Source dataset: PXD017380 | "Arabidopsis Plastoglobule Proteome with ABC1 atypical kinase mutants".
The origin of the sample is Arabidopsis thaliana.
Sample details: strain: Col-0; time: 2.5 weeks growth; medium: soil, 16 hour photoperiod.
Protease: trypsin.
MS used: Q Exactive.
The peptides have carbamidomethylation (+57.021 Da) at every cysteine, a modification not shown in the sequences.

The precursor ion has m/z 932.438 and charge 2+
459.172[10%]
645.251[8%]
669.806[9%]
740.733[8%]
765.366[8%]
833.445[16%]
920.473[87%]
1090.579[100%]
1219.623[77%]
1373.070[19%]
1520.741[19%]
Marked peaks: y7 at 833.45 | y8 at 920.47 | y10 at 1090.58 | y11 at 1219.62 | y13 at 1520.74 | b4 at 459.17 | b5 at 645.25
Potential peptides:
1. VDEDWEGISSSLEEIR [good, 90%]
Elemental formula: C79H122N20O32
Intensity explained: 88%
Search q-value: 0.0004
Order not fixed by the main ion series: V1-E3, G7-I8, S10-R16